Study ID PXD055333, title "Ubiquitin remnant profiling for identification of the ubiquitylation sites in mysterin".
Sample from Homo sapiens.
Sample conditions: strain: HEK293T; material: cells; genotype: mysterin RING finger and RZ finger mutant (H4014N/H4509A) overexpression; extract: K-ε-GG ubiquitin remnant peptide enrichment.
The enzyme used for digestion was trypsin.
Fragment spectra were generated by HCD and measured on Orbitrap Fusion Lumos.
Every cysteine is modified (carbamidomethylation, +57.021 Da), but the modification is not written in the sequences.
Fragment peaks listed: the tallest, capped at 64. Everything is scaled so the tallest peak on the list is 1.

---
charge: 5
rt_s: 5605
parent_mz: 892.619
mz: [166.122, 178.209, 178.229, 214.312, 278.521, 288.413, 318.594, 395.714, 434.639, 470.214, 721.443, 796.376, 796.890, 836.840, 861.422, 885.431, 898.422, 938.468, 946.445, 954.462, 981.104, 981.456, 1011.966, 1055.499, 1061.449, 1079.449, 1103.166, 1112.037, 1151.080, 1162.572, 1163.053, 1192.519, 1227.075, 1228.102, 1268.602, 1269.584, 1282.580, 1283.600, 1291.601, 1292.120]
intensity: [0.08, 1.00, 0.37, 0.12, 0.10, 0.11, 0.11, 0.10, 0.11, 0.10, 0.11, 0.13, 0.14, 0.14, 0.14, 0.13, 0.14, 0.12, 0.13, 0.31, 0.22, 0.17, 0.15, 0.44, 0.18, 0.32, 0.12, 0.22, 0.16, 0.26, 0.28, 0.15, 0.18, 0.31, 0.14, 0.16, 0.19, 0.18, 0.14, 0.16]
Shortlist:
#1 EALKDEYDDLSDLTAAQQETLSDWESQFTFKYHHVGK(+114.04) - 85%
Modifications: a diglycine remnant of ubiquitin on K37 | Elemental formula: C197H288N50O69 | Calculated mass: 4458.0564 Da | Matched intensity: 34% | Taxon: Homo sapiens | Precursor neutral mass: 4458.059 Da | Residues the ladder does not order: E1-D9, S11-Q18, S26-K37
Annotated peaks: 1055.499 y16^2, 1079.449 b9, 954.462 y14^2, 1162.572 y18^2, 1112.037 y17^2, 1282.580 y20-17^2, 1061.449 b9-18, 1227.075 y19^2, 1011.966 y15^2, 1192.519 b10, 861.422 y13^2, 796.890 y12^2